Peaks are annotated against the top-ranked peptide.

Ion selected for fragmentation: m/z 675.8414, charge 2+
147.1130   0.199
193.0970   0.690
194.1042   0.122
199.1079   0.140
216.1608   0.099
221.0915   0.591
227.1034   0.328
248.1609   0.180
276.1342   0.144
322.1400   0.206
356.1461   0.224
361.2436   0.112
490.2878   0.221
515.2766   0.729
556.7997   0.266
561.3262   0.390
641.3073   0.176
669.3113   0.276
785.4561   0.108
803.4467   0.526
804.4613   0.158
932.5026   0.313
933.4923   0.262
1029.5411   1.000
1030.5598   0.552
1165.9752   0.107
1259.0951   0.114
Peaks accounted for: 1029.5411 y9, 515.2766 y9++, 193.0970 a2, 221.0915 b2, 803.4467 y7, 561.3262 y5, 227.1034 internal PE, 932.5026 y8, 669.3113 internal PEEIAE, 556.7997 y10-H2O++, 356.1461 internal PEE, 490.2878 y4, 322.1400 b3, 147.1130 y1, 248.1609 y2, 199.1079 internal TP, 361.2436 y3
Peptide matches:
1. GYTPEEIAELTK	almost certain
Mods: none | Chemical formula: C60H95N13O22 | Monoisotopic mass: 1349.6715 Da | Explained intensity: 78% | Backbone bonds with an ion: 9 of 11 | From protein: Carbamoyl phosphate synthase large chain (carB, Q04K48) | Location: 442-453 | Species: Streptococcus pneumoniae | Neutral mass: 1349.668 Da | Order taken from the database: G1-Y2, E6-I7

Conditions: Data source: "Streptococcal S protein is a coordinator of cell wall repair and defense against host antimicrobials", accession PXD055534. In terms of species, the sample is from Streptococcus pneumoniae D39. Cells grown in C+Y to OD600 0.2, detergent lysis and sonication, GFP-Trap pull-down; on-bead miST digestion (deoxycholate, chloroacetamide, Trypsin/LysC), SCX desalting; LC-MS/MS on Orbitrap Exploris 480. Sample details: strain: D39; material: cell lysate; medium: C+Y medium; time: exponential phase (OD600 0.2); extract: GFP-Trap pull-down. Digest: trypsin. Which instrument? Orbitrap Exploris 480.